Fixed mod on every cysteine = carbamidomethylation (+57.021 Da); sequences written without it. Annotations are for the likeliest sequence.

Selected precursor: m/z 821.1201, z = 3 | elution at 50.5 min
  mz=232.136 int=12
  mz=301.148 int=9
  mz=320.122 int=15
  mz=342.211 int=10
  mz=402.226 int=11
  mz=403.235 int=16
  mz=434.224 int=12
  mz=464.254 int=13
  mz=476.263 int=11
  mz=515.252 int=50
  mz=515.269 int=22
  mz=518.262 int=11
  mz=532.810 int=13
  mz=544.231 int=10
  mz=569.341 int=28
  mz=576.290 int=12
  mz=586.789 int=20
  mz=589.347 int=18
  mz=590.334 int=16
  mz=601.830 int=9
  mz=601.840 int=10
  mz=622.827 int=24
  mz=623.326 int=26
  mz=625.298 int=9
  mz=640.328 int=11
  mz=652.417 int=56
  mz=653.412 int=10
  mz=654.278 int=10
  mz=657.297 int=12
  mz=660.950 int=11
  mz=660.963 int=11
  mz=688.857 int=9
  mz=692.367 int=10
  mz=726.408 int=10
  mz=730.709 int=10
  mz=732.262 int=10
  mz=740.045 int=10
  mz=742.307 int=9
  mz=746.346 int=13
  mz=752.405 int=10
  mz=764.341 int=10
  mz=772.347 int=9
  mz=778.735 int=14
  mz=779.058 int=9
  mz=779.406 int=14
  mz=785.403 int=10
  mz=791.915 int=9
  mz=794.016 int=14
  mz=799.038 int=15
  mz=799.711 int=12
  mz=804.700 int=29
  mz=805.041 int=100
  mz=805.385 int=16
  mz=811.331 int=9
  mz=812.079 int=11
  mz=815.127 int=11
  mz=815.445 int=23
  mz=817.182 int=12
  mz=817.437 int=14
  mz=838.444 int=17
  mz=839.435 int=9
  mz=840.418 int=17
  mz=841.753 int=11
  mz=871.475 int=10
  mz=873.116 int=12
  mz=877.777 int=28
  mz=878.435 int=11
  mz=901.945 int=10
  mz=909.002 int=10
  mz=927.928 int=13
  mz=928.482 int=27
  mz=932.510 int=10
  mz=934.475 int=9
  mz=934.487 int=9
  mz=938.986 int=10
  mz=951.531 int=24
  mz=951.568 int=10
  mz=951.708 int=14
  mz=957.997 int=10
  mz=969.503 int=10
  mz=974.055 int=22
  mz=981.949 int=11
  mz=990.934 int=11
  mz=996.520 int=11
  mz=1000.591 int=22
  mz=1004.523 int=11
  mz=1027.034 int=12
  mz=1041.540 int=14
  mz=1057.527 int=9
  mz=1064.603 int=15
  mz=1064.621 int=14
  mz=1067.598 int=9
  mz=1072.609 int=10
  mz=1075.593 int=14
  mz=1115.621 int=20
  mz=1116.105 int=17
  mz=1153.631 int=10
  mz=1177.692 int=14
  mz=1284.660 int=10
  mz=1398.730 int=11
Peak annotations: y2 +GR 232.136 | y5 +PAD 515.252 | y8 +DKI 871.475 | y9 +G 928.482 | y10 +E 1057.527 | y12 +LN 1284.660 | b5 569.341 | b8 +PGD 838.444 | b9 +L 951.531 | b9^2 476.263 | b10 +L 1064.603 | b10^2 532.810 | b11 +I 1177.692 | b11^2 589.347 | b18^2 974.055 | b21^2 +PAD 1115.621 | b9-17 934.487 | b17-17^2 909.002 | p-18^3 815.127 | p-17^3 815.445 | internal GDK 301.148
Putative peptide: AREIVPGDLLILNEGDKIPADGR
Conf.: strong
Runners-up: none
Mods: none; Formula: C107H181N31O35; Calculated mass: 2460.3336 Da; Mass error: +2.0 ppm; Cleavages seen: 10 of 22; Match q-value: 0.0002; Species: Candidatus Lokiarchaeum

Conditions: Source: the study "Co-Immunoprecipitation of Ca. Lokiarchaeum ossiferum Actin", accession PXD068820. The origin of the sample is Candidatus Lokiarchaeum ossiferum. The sample: material: formaldehyde-crosslinked cell lysate; treatment: IgG beads (control); extract: immunoprecipitation, on-bead digest. Digestion enzyme: trypsin. Instrument for these spectra: timsTOF HT.